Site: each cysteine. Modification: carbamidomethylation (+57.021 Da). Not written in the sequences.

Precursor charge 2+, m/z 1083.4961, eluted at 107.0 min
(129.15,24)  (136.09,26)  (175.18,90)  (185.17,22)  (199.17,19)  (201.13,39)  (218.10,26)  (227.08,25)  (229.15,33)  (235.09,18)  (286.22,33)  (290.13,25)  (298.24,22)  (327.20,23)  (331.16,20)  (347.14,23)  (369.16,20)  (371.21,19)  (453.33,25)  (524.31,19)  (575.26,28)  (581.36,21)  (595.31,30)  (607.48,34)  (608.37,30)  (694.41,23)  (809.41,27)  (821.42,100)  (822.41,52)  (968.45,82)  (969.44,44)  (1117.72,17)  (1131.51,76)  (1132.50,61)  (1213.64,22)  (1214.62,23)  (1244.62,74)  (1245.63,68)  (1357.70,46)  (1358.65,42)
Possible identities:
- DLGCEYAILYFPEAAYDR, probability 99%
Modified residues: only the fixed ones; Elemental formula: C99H140N22O31S; Calculated mass: 2164.9776 Da; Intensity explained: 70%; Bond coverage: 13 of 17; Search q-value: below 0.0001; Protein: Luciferase-like protein (MSMEI_5564, I7GFN4); Precursor neutral mass: 2164.978 Da; Stretches of unproven order: D1-L2, C4-E5, Y6-A7, P12-E13
Matched peaks:
  175.18 y1
  290.13 y2
  453.33 y3
  524.31 y4
  595.31 y5
  821.42 y7
  968.45 y8
  1131.51 y9
  1244.62 y10
  1357.70 y11
  229.15 b2
  286.22 b3
  575.26 b5
  809.41 b7
  201.13 a2
  136.09 immonium Y
  822.41 y7 iso1
  969.44 y8 iso1
  1132.50 y9 iso1
  1245.63 y10 iso1
  1358.65 y11 iso1

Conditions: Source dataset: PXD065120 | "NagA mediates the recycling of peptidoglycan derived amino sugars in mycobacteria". Organism(s): Mycolicibacterium smegmatis. Recorded for this sample: material: whole cells; medium: Middlebrook 7H9; time: mid-exponential phase (OD600 0.8); genotype: wild type. The protease here was trypsin. Acquisition was done on Orbitrap Fusion. Fragment tolerance: 0.5 m/z.